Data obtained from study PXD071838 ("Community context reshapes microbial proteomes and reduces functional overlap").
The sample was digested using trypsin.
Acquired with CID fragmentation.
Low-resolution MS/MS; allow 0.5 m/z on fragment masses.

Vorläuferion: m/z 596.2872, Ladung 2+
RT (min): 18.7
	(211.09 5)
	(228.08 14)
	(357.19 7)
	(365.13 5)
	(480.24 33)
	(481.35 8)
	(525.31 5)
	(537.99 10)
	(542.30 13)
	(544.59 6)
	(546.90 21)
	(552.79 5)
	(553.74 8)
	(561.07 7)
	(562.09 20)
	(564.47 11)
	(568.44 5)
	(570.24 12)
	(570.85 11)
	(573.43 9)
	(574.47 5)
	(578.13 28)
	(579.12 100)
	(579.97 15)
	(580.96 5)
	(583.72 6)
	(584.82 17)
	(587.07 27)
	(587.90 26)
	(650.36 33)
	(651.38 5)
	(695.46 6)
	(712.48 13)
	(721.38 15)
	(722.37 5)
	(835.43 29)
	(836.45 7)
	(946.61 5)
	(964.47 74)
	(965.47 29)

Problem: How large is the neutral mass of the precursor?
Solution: Neutral mass: 1190.560 Da; formula: (m/z − 1.00728) × 2.

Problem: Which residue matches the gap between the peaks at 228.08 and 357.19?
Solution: Observed difference: 129.11. Matching residue: glutamate (E). Residue mass: 129.04.

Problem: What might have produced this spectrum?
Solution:
* VQENAAVDM[Oxidation]AK, 99%

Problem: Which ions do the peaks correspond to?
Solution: b2-NH3 211.09; b2 228.08; b3 357.19; y3 365.13; y4 480.24; y4 isotope 481.35; b5-NH3 525.31; y10-H2O++ 537.99; b5 542.30; y10++ 546.90; y5 579.12; y5 isotope 579.97; y6 650.36; y6 isotope 651.38; b7-NH3 695.46; b7 712.48; y7 721.38; y7 isotope 722.37; y8 835.43; y8 isotope 836.45; y9 964.47; y9 isotope 965.47

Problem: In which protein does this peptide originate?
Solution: Flotillin (SAMN02745229_00320, A0A1M5QHN4, Butyrivibrio fibrisolvens), residues 152 to 162.

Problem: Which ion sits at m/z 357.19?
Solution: You are looking at b3 at m/z 357.19, which corresponds to the first 3 residues (VQE), charge 1+.